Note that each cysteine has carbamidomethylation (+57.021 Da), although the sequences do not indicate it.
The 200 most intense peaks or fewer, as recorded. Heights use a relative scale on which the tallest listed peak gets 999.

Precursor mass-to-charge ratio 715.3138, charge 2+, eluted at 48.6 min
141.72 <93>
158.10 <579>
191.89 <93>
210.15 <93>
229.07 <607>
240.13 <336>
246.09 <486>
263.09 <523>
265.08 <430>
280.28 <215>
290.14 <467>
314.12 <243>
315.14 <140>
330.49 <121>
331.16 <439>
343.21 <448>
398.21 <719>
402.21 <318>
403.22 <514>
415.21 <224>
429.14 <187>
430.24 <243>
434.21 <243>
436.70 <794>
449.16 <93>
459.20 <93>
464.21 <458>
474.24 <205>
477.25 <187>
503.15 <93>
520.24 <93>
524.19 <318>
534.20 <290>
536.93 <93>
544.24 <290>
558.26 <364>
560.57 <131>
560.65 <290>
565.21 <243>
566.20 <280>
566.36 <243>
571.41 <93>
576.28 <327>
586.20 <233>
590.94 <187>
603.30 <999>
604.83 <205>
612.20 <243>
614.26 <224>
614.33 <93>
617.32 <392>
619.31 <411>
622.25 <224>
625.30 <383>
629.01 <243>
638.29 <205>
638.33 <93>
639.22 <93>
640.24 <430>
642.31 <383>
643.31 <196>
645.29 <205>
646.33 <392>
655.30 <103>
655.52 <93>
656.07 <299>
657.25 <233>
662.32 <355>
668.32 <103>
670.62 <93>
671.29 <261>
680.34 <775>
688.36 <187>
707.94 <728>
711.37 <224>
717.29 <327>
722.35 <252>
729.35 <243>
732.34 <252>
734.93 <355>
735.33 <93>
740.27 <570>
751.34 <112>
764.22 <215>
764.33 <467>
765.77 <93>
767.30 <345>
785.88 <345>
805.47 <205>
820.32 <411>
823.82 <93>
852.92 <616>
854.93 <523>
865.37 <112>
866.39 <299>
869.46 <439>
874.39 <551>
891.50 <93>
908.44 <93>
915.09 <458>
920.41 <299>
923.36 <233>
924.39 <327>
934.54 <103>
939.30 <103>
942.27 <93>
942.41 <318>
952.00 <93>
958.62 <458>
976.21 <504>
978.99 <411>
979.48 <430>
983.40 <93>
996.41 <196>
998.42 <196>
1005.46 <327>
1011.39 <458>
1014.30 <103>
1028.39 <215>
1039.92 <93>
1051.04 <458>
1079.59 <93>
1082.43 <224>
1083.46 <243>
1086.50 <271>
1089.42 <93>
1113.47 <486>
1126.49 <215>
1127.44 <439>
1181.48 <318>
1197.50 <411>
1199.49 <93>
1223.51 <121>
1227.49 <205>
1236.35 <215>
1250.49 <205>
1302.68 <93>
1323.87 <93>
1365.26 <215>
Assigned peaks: y4 434.21, y11 1199.49, b5 474.24, b8 +EFD 865.37, b9 +M 996.41, b10 +M 1127.44, y11-H2O 1181.48, b7-H2O 732.34, b11-H2O 1223.51
Best match: MVGSVEFDMMNAV
ID confidence: 0.90
Modified residues: none | Monoisotopic mass: 1428.6087 Da | Share of listed intensity explained: 5% | Bond coverage: 5 of 12 | Measured neutral mass: 1428.613 Da | Order not shown by the fragments: M1-V2, G3-V5, E6-D8, N11-V13

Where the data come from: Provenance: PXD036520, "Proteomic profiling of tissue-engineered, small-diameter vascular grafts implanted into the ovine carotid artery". The sample was sourced from Ovis aries. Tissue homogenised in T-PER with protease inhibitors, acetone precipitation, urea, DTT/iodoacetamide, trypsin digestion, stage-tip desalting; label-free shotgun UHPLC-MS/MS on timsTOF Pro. Peptides were produced with trypsin as the protease. Measured on timsTOF Pro.